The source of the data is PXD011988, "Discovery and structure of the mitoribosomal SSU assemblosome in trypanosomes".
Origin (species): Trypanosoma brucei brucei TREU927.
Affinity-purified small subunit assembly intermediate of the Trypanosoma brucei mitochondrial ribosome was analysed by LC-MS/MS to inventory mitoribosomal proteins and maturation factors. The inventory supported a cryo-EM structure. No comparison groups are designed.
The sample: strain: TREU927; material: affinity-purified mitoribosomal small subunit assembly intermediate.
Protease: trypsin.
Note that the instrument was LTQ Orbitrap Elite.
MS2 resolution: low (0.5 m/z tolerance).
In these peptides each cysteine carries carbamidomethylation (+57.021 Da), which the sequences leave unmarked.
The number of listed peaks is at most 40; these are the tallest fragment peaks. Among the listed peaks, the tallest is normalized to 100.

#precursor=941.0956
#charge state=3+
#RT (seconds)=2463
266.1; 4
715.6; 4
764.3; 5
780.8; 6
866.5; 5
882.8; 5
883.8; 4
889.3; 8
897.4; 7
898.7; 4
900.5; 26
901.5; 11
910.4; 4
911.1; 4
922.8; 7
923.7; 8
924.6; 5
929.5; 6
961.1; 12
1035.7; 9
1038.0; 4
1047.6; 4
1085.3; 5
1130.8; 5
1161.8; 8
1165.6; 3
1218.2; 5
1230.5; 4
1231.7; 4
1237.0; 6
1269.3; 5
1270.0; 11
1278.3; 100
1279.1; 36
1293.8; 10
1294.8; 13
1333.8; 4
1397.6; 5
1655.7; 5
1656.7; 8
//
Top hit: HQPCEVGGLWEHCTNDPEIVLDSK picked at isotope +1
Est. probability: 70%
Not ruled out: HQ(+0.98)PCEVGGLWEHCTNDPEIVLDSK [5%]
Ions assigned for the leading candidate: 266.1 -> b2; 764.3 -> y13^2; 889.3 -> y23-H2O^3; 900.5 -> y8; 901.5 -> y8 isotope; 961.1 -> b16^2; 1035.7 -> y18^2; 1085.3 -> y19^2; 1130.8 -> b19^2; 1230.5 -> y11; 1270.0 -> y22-NH3^2; 1278.3 -> y22^2; 1293.8 -> b22^2 or b11; 1656.7 -> y14